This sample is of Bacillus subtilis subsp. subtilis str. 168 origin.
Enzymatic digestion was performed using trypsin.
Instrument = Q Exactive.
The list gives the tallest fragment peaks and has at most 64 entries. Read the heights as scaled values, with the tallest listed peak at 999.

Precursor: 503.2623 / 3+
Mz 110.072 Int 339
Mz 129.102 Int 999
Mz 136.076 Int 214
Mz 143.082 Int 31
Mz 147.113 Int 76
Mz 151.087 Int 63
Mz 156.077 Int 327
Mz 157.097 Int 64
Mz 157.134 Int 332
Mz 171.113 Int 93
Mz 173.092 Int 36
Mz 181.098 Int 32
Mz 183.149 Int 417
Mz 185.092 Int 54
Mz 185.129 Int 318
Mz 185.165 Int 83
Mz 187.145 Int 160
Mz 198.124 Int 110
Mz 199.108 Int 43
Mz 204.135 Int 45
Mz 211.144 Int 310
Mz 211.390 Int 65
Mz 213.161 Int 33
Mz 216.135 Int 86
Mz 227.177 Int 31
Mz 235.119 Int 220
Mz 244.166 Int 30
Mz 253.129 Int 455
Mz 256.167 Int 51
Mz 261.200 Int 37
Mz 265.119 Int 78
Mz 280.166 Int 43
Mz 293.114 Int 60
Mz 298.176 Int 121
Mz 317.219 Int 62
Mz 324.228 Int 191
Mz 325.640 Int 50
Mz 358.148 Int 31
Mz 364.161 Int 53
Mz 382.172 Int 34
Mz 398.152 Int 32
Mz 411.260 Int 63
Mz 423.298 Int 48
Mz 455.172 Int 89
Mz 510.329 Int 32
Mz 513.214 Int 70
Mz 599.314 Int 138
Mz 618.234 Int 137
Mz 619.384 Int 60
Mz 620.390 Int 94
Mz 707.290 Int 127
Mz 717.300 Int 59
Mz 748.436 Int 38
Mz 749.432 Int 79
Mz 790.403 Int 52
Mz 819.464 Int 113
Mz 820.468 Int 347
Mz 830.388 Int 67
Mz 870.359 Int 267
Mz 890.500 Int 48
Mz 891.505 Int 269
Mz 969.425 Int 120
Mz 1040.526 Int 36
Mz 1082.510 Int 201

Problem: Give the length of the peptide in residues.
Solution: Residue count: 13.

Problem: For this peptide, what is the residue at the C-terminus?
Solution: Histidine, symbol H.

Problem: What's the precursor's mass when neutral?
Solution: 1506.765 Da, from (m/z − 1.00728) × 3.

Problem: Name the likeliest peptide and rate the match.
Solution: KSPILVYGHMEPH
Chance of being right: 99%

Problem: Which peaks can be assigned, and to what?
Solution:
- H immonium, 110.072
- Y immonium, 136.076
- y1+, 156.077
- b3++, 157.097
- b2-H2O+, 198.124
- b2-NH3+, 199.108
- b2+, 216.135
- y2-H2O+, 235.119
- y2+, 253.129
- SPI-H2O internal, 280.166
- SPI internal, 298.176
- PIL internal, 324.228
- y5++, 325.640
- y3-H2O+, 364.161
- y3+, 382.172
- HME internal, 398.152
- SPIL internal, 411.260
- PILV internal, 423.298
- GHME internal, 455.172
- y4+, 513.214
- y6+, 707.290
- y7+, 870.359
- y8+, 969.425
- y9+, 1082.510

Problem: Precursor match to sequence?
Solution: The mass error is -0.2 ppm, as the calculated m/z is 503.2624.

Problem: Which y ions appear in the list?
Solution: y1, y2, y3, y4, y5, y6, y7, y8 and y9.

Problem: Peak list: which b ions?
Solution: b2 and b3.

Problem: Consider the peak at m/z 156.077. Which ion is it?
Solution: At m/z 156.077 the ion is y1+, which denotes the last residue (H), charge 1+.